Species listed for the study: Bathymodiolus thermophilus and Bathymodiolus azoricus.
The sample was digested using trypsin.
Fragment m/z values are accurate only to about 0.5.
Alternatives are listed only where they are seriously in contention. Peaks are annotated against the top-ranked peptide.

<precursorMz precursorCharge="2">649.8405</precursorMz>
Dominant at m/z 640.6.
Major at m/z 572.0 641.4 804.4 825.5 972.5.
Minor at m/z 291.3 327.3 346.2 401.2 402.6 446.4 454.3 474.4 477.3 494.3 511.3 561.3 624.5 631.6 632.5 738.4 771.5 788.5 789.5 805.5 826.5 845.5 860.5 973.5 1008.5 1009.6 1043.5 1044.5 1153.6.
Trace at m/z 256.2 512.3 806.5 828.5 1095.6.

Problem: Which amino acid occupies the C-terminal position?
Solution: Lysine [K].

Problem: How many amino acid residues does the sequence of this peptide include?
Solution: Peptide length = 13 residues.

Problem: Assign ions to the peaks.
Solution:
640.6	prec-H2O^2+
972.5	y9
572.0	y11^2+
825.5	y8
511.3	y5
1043.5	y10
454.3	y4
738.4	y7
1008.5	b10
973.5	y9 isotope
291.3	y3
327.3	b4
826.5	y8 isotope
474.4	b5
1044.5	y10 isotope
845.5	b9
788.5	b8
446.4	a5
1009.6	b10 isotope
494.3	y5-NH3
561.3	b6
624.5	y6
771.5	b8-NH3
256.2	b3
1095.6	b11
512.3	y5 isotope
828.5	b9-NH3

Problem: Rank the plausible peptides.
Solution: GVVAFSNIGYSGK
Match probability: 99%

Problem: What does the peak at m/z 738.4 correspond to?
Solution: m/z: 738.4 | Ion: y7 | Description: the last 7 residues (NIGYSGK), charge 1+

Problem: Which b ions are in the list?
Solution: b3, b4, b5, b6, b8, b9, b10 and b11.

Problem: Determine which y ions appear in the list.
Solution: y3, y4, y5, y6, y7, y8, y9, y10 and y11.